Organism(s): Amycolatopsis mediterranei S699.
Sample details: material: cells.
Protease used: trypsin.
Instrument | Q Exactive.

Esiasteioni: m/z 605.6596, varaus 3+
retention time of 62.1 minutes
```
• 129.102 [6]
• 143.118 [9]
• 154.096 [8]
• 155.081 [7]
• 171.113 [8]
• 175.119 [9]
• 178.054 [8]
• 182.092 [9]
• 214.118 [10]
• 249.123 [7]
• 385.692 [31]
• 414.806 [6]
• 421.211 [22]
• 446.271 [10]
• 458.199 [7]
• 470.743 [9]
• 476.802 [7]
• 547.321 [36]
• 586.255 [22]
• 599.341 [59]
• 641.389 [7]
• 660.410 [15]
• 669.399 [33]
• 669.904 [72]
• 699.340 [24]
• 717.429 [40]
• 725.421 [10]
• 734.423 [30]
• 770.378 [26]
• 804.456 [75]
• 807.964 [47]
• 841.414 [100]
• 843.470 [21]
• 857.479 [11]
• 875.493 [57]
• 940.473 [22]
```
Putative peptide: DRADQLAAVASGLTSLAR [high, 99%]
Elemental formula: C75H131N25O27 | Precursor error: -4.2 ppm | Intensity explained: 56% | Bond coverage: 11 of 17 | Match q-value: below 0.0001 | Precursor neutral mass: 1813.957 Da | Residues whose order the peaks leave open: D1-D4, G12-L13, S15-A17
Interpreted peaks:
```
• 129.102 [6] = ?
• 143.118 [9] = internal-AV-CO
• 154.096 [8] = ?
• 155.081 [7] = ?
• 171.113 [8] = internal-AV
• 175.119 [9] = y1
• 178.054 [8] = ?
• 182.092 [9] = ?
• 214.118 [10] = ?
• 249.123 [7] = ?
• 385.692 [31] = b7(2+)
• 414.806 [6] = ?
• 421.211 [22] = b8(2+)
• 446.271 [10] = y4
• 458.199 [7] = b4
• 470.743 [9] = b9(2+)
• 476.802 [7] = ?
• 547.321 [36] = y5
• 586.255 [22] = b5
• 599.341 [59] = ?
• 641.389 [7] = ?
• 660.410 [15] = ?
• 669.399 [33] = ?
• 669.904 [72] = ?
• 699.340 [24] = b6
• 717.429 [40] = y7
• 725.421 [10] = ?
• 734.423 [30] = ?
• 770.378 [26] = b7
• 804.456 [75] = y8
• 807.964 [47] = ?
• 841.414 [100] = b8
• 843.470 [21] = ?
• 857.479 [11] = y9-H2O
• 875.493 [57] = y9
• 940.473 [22] = ?
```